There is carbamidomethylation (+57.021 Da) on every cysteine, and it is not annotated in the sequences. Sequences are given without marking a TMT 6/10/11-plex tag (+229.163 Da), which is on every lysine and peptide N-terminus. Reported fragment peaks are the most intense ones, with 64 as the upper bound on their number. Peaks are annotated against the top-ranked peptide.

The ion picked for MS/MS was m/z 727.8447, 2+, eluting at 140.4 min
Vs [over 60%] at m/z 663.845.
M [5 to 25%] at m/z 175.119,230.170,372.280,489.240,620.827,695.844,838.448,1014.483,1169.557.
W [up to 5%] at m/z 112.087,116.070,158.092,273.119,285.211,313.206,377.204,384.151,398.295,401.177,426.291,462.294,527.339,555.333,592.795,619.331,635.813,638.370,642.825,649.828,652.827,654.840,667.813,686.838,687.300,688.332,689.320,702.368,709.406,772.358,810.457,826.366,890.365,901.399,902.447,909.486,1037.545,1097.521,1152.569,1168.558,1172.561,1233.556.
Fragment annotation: y1 = 175.12 | y4 = 489.24 | y6 = 689.32 | b1 = 377.20 | b3 = 619.33 | y1-NH3 = 158.09 | y2-NH3 = 273.12 | y3-NH3 = 401.18 | y7-CH4SO = 772.36 | y8-CH4SO = 901.40 | y9-CH4SO = 1014.48 | b2-CH4SO = 426.29 | b3-CH4SO = 555.33 | b4-CH4SO = 702.37 | b6-CH4SO = 902.45 | a2 = 462.29 | precursor-CH4SO 2+ = 695.84 | imm(R-NH3) = 112.09 | cleaved tag = 230.17
Peptide: M(+15.99)IEM(+15.99)AEAQDR (probable)
PTMs: oxidation on M1 and oxidation on M4 | Chemical formula: C55[13C]4H100N15[15N]O22S2 | Calculated monoisotopic mass: 1453.6744 Da | Precursor mass error: +0.3 ppm | Matched intensity: 30% | Bonds covered: 5 of 9 | Source protein: Uncharacterized protein (CHLRE_02g145850v5, A8J0X0) | Residues: 292-301 | Protein's organism: Chlamydomonas reinhardtii | Measured neutral mass: 1453.675 Da

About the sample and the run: The analysed material came from Chlamydomonas reinhardtii. Sample conditions: method: TMT 6-plex, Q Exactive Plus. Proteolysis: trypsin. Note that fragmentation was by HCD.